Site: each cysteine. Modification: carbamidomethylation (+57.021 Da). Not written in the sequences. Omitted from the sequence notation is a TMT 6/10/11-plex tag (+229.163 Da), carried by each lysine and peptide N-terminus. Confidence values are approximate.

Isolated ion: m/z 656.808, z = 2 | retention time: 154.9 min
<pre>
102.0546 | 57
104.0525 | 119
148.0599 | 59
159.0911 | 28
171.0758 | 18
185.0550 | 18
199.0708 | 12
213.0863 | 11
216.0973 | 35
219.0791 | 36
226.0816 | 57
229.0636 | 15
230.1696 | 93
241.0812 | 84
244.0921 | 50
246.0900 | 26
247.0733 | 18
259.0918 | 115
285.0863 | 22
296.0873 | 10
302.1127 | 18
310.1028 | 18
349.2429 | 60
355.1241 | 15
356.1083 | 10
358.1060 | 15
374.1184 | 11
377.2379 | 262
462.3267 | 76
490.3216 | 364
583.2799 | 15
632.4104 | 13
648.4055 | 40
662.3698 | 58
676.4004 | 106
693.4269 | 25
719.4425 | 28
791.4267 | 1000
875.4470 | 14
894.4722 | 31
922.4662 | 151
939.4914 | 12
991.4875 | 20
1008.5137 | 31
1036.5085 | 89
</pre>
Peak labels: {"148.0599": "y1 +E", "377.2379": "b1 +F", "490.3216": "b2 +I", "676.4004": "b3 +W", "791.4267": "b4 +D", "922.4662": "b5 +M", "1036.5085": "b6 +N", "259.0918": "y2-18", "374.1184": "y3-17", "349.2429": "a1", "462.3267": "a2", "648.4055": "a3", "894.4722": "a5", "1008.5137": "a6", "216.0973": "internal-NE-28", "219.0791": "internal-DM-28", "226.0816": "internal-NE-18", "244.0921": "internal-NE", "246.0900": "internal-MN", "247.0733": "internal-DM", "302.1127": "internal-WD", "102.0546": "E immonium", "104.0525": "M immonium", "159.0911": "W immonium", "230.1696": "cleaved tag"}
First choice: FIWDMNEE (confidence 99%)
Elemental formula: C57[13C]4H86N11[15N]O18S
Monoisotopic mass: 1311.6008 Da
Matched intensity: 87%
Cleavages seen: 7 of 7
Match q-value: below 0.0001
Order not shown by the fragments: none

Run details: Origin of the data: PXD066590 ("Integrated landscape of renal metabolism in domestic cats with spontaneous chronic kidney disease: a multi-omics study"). The sample under study is from Felis catus. Sample conditions: material: kidney cortex. Protease used: trypsin. Measurements were performed with Orbitrap Fusion Lumos as the instrument.